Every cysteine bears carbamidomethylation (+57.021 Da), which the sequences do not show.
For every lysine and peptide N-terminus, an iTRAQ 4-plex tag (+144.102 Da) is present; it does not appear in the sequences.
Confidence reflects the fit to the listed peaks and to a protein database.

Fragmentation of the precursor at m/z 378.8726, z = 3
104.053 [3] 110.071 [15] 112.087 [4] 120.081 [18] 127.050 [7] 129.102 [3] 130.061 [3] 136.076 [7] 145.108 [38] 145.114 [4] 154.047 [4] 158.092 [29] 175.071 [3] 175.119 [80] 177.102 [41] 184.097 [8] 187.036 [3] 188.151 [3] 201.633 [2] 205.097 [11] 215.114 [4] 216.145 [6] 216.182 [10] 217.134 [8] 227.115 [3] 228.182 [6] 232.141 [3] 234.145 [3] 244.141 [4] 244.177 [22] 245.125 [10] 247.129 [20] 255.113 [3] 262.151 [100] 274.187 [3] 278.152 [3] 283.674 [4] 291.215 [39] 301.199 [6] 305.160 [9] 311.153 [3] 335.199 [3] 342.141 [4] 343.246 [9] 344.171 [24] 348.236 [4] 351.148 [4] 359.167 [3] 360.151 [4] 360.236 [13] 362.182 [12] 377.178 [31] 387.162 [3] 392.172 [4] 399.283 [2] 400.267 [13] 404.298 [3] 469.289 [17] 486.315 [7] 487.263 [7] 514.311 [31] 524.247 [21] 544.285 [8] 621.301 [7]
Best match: VVGNPFDSR, confident
Modified residues: only the fixed ones | Calculated monoisotopic mass: 1133.5951 Da | Error: +0.8 ppm | Bond coverage: 8 of 8 | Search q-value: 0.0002 | Precursor neutral mass: 1133.596 Da | Residues the ladder does not order: none
Fragment ions:
104.053 [3][unknown] 110.071 [15][unknown] 112.087 [4][imm(R-NH3)] 120.081 [18][imm(F)] 127.050 [7][unknown] 129.102 [3][unknown] 130.061 [3][unknown] 136.076 [7][unknown] 145.108 [38][cleaved tag] 145.114 [4][unknown] 154.047 [4][unknown] 158.092 [29][y1-NH3] 175.071 [3][unknown] 175.119 [80][y1] 177.102 [41][unknown] 184.097 [8][unknown] 187.036 [3][unknown] 188.151 [3][unknown] 201.633 [2][unknown] 205.097 [11][unknown] 215.114 [4][unknown] 216.145 [6][unknown] 216.182 [10][a1] 217.134 [8][unknown] 227.115 [3][unknown] 228.182 [6][unknown] 232.141 [3][unknown] 234.145 [3][unknown] 244.141 [4][y2-H2O] 244.177 [22][b1] 245.125 [10][y2-NH3] 247.129 [20][unknown] 255.113 [3][unknown] 262.151 [100][y2] 274.187 [3][unknown] 278.152 [3][unknown] 283.674 [4][unknown] 291.215 [39][unknown] 301.199 [6][unknown] 305.160 [9][unknown] 311.153 [3][y5^2] 335.199 [3][unknown] 342.141 [4][unknown] 343.246 [9][b2] 344.171 [24][unknown] 348.236 [4][unknown] 351.148 [4][unknown] 359.167 [3][y3-H2O] 360.151 [4][y3-NH3] 360.236 [13][unknown] 362.182 [12][unknown] 377.178 [31][y3] 387.162 [3][unknown] 392.172 [4][unknown] 399.283 [2][unknown] 400.267 [13][b3] 404.298 [3][unknown] 469.289 [17][unknown] 486.315 [7][a4] 487.263 [7][unknown] 514.311 [31][b4] 524.247 [21][y4] 544.285 [8][unknown] 621.301 [7][y5]

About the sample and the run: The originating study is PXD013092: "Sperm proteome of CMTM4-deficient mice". Sample origin: Mus musculus. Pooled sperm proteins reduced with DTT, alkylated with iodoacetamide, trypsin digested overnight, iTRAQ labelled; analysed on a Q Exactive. The sample: material: sperm; itraq mix: Cmtm4 knockout and wild type. Protein cleavage by trypsin. Which instrument? Q Exactive.